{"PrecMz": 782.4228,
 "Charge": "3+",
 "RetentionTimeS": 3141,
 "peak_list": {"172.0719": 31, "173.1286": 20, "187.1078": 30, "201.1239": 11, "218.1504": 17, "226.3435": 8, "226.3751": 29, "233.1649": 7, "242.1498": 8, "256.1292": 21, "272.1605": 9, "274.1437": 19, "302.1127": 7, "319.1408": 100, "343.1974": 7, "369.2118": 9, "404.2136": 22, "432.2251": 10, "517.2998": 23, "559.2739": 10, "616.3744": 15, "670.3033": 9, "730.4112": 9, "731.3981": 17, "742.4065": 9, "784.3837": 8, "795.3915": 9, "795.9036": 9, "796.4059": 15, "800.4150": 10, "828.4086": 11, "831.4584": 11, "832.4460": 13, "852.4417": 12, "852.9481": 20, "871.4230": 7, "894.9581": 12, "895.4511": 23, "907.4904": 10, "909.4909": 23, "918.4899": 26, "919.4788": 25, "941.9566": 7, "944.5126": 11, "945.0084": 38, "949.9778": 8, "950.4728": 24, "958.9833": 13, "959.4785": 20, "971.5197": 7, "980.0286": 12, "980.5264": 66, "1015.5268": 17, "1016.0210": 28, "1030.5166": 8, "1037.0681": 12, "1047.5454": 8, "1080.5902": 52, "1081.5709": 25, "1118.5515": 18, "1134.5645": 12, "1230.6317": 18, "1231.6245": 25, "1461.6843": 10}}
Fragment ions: 1134.5645 y10, 795.9036 y14(2+), 852.4417 y15(2+), 944.5126 y17(2+), 980.0286 y18(2+), 187.1078 b2, 274.1437 b3, 201.1239 y4-NH3(2+), 559.2739 y10-NH3(2+), 971.5197 y18-NH3(2+), 256.1292 b3-H2O, 369.2118 b4-H2O, 1047.5454 b20-H2O(2+), 796.4059 y14(2+) 13C, 852.9481 y15(2+) 13C
Rank 1: SVSIAALLDVNKEESNKELASK [fairly confident]
PTMs: none
Elemental formula: C100H173N27O37
Explained intensity: 18%
Cleavages seen: 7 of 21
Protein match: Protein FAM83B (FAM83B, Q5T0W9)
Location: 737-758
Order not shown by the fragments: S1-V2, A6-L7, D9-K12, E13-K22
Probably co-isolated: NGFIQSLKDDPSQSTNVLGEAK, charge 3, m/z 783.39; its peaks: 172.0719 b2, 218.1504 y2, 319.1408 b3, 404.2136 y4, 432.2251 b4, 517.2998 y5, 730.4112 y7, 831.4584 y8, 918.4899 y9, 1118.5515 b10, 1230.6317 y12

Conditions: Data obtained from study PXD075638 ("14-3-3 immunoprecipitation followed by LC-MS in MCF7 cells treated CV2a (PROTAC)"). Sample: Homo sapiens. Conditions of this sample: strain: MCF7; material: cells; extract: pan-14-3-3 immunoprecipitation. For digestion, trypsin was used. Instrument: Orbitrap Exploris 480, HCD.